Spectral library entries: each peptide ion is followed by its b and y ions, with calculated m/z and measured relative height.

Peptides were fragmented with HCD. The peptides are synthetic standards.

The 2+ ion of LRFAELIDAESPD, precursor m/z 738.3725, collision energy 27
231.098[999] (y2)
318.130[240] (y3)
479.771[40] (b8^2)
488.298[10] (b4)
515.290[40] (b9^2)
579.811[20] (b10^2)
617.341[40] (b5)
623.327[30] (b11^2)
633.236[10] (y6)
730.425[50] (b6)
843.509[120] (b7)
958.536[90] (b8)
1029.573[60] (b9)
1158.615[180] (b10)
1245.647[370] (b11)

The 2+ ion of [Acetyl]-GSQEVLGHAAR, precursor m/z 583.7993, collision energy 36
175.119[450] (y1)
187.071[130] (b2)
246.156[110] (y2)
256.140[50] (y5^2)
312.682[90] (y6^2)
315.130[300] (b3)
317.193[170] (y3)
362.217[50] (y7^2)
426.738[20] (y8^2)
444.173[569] (b4)
454.252[230] (y4)
490.767[20] (y9^2)
511.274[939] (y5)
534.283[30] (y10^2)
624.358[999] (y6)
656.325[20] (b6)
723.426[529] (y7)
852.469[450] (y8)
980.527[40] (y9)

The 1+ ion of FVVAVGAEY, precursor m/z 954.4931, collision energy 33
182.081[40] (y1)
247.144[789] (b2)
311.124[90] (y2)
346.213[979] (b3)
382.161[30] (y3)
417.250[999] (b4)
439.182[40] (y4)
516.318[80] (b5)
538.251[110] (y5)
573.340[80] (b6)
609.288[40] (y6)
644.377[50] (b7)
773.419[20] (b8)

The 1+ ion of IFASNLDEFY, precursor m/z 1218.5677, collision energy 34
182.081[100] (y1)
261.160[999] (b2)
329.150[150] (y2)
332.197[400] (b3)
419.229[90] (b4)
533.272[360] (b5)
646.356[100] (b6)
761.383[40] (b7)
890.425[20] (b8)

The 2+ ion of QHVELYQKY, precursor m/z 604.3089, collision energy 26
182.081[202] (y1)
266.125[382] (b2)
310.176[999] (y2)
365.193[213] (b3)
438.235[225] (y3)
494.236[79] (b4)
513.772[225] (b8^2)
540.280[348] (y8^2)
601.298[460] (y4)
607.320[281] (b5)
714.382[348] (y5)
770.383[483] (b6)
843.425[696] (y6)
898.442[539] (b7)
942.493[909] (y7)
1079.552[34] (y8)

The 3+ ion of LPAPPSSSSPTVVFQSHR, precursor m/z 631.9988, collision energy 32
175.119[120] (y1)
211.144[220] (b2)
264.138[20] (y4^2)
282.181[120] (b3)
312.178[70] (y2)
337.672[120] (y5^2)
379.234[30] (b4)
387.206[120] (y6^2)
399.210[190] (y3)
436.741[40] (y7^2)
527.268[330] (y4)
535.791[130] (y9^2)
622.823[20] (y11^2)
666.339[40] (y12^2)
674.337[749] (y5)
709.855[60] (y13^2)
737.383[40] (b8)
758.381[300] (y14^2)
773.405[609] (y6)
806.908[999] (y15^2)
824.415[180] (b9)
842.426[100] (y16^2)
872.474[220] (y7)
973.521[130] (y8)
1022.515[180] (b11)
1070.574[230] (y9)
1121.584[120] (b12)
1157.606[50] (y10)
1220.652[30] (b13)
1244.638[40] (y11)
1331.670[20] (y12)
1418.702[40] (y13)
1515.755[80] (y14)

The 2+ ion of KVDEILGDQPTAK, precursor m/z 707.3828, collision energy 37
147.113[162] (y1)
218.150[275] (y2)
228.171[100] (b2)
319.198[125] (y3)
330.172[25] (y6^2)
343.198[137] (b3)
416.250[999] (y4)
472.240[125] (b4)
544.309[212] (y5)
585.324[200] (b5)
659.336[75] (y6)
698.408[125] (b6)
716.357[474] (y7)
755.430[50] (b7)
829.441[450] (y8)
870.457[137] (b8)
942.525[162] (y9)
998.515[162] (b9)
1071.568[100] (y10)
1186.595[250] (y11)
1267.653[12] (b12)
1285.663[87] (y12)

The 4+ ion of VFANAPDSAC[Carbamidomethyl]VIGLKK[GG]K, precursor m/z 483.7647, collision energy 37
147.113[190] (y1)
247.144[490] (b2)
315.719[40] (y4^2)
318.181[200] (b3)
344.229[80] (y5^2)
389.251[649] (y2)
400.771[150] (y6^2)
432.224[180] (b4)
450.305[50] (y7^2)
477.266[70] (y12^3)
503.261[290] (b5)
517.346[340] (y3)
530.321[190] (y8^2)
565.839[80] (y9^2)
609.355[100] (y10^2)
630.430[190] (y4)
666.869[150] (y11^2)
687.451[999] (y5)
715.395[170] (y12^2)
800.535[759] (y6)
899.604[290] (y7)
1059.634[160] (y8)
1130.671[40] (y9)

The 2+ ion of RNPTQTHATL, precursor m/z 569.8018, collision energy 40
132.102[20] (y1)
233.150[60] (y2)
271.151[110] (b2)
299.159[10] (b5^2)
349.683[50] (b6^2)
418.212[420] (b7^2)
441.246[40] (y4)
453.731[130] (b8^2)
469.252[110] (b4)
504.254[50] (b9^2)
597.310[400] (b5)
670.352[400] (y6)
698.358[999] (b6)
835.417[110] (b7)
906.454[20] (b8)

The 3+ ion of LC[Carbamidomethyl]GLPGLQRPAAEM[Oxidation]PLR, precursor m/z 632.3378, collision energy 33
175.119[106] (y1)
274.122[257] (b2)
331.143[666] (b3)
385.256[30] (y3)
444.228[45] (b4)
532.291[30] (y4)
592.814[15] (y10^2)
677.867[76] (y12^2)
726.393[999] (y13^2)
782.935[45] (y14^2)
811.446[409] (y15^2)
891.461[106] (y16^2)
900.461[45] (y8)

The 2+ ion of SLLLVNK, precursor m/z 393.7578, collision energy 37
147.113[240] (y1)
201.123[400] (b2)
261.156[999] (y2)
314.207[50] (b3)
360.224[450] (y3)
473.308[260] (y4)
586.392[180] (y5)